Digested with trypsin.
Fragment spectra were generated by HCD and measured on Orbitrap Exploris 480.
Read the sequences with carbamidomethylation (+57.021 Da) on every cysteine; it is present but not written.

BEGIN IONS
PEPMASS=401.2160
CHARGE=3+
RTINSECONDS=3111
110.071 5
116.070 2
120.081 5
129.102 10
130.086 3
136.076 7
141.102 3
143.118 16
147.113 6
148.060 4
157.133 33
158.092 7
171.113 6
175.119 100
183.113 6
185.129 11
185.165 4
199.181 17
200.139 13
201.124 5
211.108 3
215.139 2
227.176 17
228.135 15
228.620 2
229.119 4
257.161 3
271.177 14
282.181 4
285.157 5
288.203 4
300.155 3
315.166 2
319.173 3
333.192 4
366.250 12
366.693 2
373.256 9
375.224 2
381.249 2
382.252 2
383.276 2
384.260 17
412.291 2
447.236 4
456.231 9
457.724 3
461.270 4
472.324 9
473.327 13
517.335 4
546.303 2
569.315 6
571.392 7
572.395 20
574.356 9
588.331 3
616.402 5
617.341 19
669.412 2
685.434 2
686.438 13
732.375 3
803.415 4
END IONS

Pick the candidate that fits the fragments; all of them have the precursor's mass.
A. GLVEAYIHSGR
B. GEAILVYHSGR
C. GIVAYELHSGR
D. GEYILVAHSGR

A, sequence GLVEAYIHSGR. Matched b and y ion counts: 9 for A, 4 for B, 7 for C and 4 for D.

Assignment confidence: 0.99
Peak annotations: 110.07 -> H immonium, 136.08 -> Y immonium, 143.12 -> a2, 158.09 -> y1-NH3, 171.11 -> b2, 175.12 -> y1, 228.62 -> y4 2+, 300.16 -> VEA internal, 319.17 -> y3, 366.69 -> y6 2+, 456.23 -> y4, 457.72 -> y8-H2O 2+, 569.32 -> y5, 732.38 -> y6, 803.42 -> y7